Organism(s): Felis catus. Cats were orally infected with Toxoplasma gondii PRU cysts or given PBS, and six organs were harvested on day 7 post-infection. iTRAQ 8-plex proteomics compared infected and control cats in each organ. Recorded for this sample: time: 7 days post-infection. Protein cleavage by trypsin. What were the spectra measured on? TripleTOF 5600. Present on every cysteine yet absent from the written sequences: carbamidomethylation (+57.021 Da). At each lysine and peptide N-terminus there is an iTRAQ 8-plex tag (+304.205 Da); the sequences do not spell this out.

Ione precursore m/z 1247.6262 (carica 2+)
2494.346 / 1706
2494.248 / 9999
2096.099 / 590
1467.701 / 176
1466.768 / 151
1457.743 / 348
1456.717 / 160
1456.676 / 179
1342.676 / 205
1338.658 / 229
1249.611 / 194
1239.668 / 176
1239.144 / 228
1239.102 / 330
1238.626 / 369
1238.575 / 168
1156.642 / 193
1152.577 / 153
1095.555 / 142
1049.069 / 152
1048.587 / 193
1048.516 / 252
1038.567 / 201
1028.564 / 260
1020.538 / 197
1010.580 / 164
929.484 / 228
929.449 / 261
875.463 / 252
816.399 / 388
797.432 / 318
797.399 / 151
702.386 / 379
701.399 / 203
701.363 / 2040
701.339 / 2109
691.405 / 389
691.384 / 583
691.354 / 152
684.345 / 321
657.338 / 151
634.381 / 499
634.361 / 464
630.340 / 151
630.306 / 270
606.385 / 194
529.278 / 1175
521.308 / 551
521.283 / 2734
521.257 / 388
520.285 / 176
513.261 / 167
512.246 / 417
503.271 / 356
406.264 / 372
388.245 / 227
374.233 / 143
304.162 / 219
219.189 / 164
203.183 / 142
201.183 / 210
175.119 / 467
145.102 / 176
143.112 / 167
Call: TDLGPSYGGWQVLDATPQER, near certain
Modifications: only the fixed ones; Elemental formula: C103[13C]7H168N29[15N]O36; Calculated monoisotopic mass: 2493.2443 Da; Cleavages seen: 15 of 19; Protein match: Transglutaminase-like domain-containing protein (TGM3, A0ABI7YQW0); Organism: Felis catus; Measured neutral mass: 2493.238 Da
Peak annotations: 175.12: y1+; 304.16: y2+; 529.28: y4+; 701.36: y6+; 816.40: y7+; 929.48: y8+; 1342.68: y11+; 1456.72: y13+; 406.26: b1+; 521.28: b2+; 634.38: b3+; 691.38: b4+; 875.46: b6+; 1095.56: b8+; 1152.58: b9+; 1338.66: b10+; 512.25: y4-NH3+; 691.35: y12-H2O++; 503.27: b2-H2O+; 1020.54: b7-H2O+; 606.39: a3+; 1238.63: precursor-H2O++; 1239.10: precursor-NH3++; 2494.25: precursor+